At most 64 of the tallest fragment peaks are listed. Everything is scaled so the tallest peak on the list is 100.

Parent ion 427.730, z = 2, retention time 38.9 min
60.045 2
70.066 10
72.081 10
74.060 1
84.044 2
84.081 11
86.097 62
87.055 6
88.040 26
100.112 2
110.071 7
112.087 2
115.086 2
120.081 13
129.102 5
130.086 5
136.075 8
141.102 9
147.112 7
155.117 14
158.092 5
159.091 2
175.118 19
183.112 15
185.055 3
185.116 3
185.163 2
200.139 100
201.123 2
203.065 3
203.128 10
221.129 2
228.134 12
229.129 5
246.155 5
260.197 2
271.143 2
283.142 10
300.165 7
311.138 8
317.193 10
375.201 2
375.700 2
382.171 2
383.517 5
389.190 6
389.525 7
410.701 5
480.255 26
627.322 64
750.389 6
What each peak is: y1 +R = 175.118 | y2 +A = 246.155 | y3 +A = 317.193 | y4 +Y = 480.255 | y5 +F = 627.322 | b2 +NI = 228.134 | b3 +F = 375.201 | y1-NH3 = 158.092 | y2-NH3 = 229.129 | y3-NH3 = 300.165 | a1 = 87.055 | a2 = 200.139 | internal FY-CO = 283.142 | internal FY = 311.138 | immonium L/I = 86.097 | immonium R-NH3 = 112.087 | immonium F = 120.081 | immonium Y = 136.075
Proposed peptide: NIFYAAR
Estimated confidence: 0.99
Not ruled out: nothing close
Formula: C40H59N11O10 | Matched intensity: 66% | Bonds covered: 5 of 6 | Neutral mass: 853.445 Da

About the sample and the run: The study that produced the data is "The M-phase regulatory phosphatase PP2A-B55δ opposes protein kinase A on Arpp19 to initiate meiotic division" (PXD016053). organism=Xenopus laevis. Proteolysis was carried out with trypsin. Spectra were acquired on Q Exactive Plus.